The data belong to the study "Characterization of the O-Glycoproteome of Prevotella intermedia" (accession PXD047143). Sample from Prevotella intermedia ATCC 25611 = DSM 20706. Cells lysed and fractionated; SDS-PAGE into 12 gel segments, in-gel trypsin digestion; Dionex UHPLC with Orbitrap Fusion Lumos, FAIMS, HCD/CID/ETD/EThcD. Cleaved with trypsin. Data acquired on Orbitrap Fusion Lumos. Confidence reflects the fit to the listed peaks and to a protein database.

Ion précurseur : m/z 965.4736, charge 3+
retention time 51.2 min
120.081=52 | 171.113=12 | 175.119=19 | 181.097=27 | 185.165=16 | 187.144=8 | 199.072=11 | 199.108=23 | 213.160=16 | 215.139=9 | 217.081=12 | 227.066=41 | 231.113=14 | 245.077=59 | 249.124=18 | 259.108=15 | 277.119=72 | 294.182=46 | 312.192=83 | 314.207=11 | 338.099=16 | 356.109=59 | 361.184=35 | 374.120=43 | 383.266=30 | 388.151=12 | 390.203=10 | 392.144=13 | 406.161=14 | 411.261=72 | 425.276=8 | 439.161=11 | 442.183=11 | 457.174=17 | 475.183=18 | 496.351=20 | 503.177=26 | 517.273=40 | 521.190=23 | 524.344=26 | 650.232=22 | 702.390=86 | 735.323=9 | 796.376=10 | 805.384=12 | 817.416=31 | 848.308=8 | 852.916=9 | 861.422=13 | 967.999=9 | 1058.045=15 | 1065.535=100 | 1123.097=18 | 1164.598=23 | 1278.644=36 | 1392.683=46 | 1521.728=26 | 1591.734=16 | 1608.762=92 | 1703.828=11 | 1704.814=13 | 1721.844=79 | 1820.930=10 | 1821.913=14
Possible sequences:
- EDEFELPTLVLSENNVTFDK[+57.0215]GVGER	moderate
Neutral mass: 2893.399 Da
Peak assignments: {"y9": 1065.535, "y14": 1608.762, "y6": 702.390, "internal-LPT": 312.192, "y15": 1721.844, "internal-PTLV": 411.261, "internal-EF": 277.119, "b2": 245.077, "b3-H2O": 356.109, "F immonium": 120.081, "internal-LPT-H2O": 294.182, "y12": 1392.683, "b3": 374.120, "b2-H2O": 227.066, "y5": 517.273, "y11": 1278.644, "y3": 361.184, "y7": 817.416, "y3++": 181.097, "y13": 1521.728, "b4-H2O": 503.177, "internal-PTLVL": 524.344, "y10": 1164.598, "b4": 521.190, "internal-PT": 199.108, "b5": 650.232, "y1": 175.119, "internal-TF": 249.124, "y20++": 1123.097, "y14-NH3": 1591.734, "internal-LV-CO": 185.165, "internal-LV": 213.160, "y19-NH3++": 1058.045, "internal-EF-H2O": 259.108, "internal-EFE": 406.161, "internal-TF-H2O": 231.113, "y15++": 861.422, "y15-NH3": 1704.814, "internal-DEF": 392.144, "internal-EFE-H2O": 388.151, "a2": 217.081, "internal-PT-CO": 171.113, "y15-H2O": 1703.828, "internal-TLV": 314.207, "y16": 1820.930, "y14-NH3++": 796.376, "internal-FEL": 390.203, "y15-NH3++": 852.916, "internal-TL": 215.139, "internal-LPTL": 425.276, "internal-TL-CO": 187.144}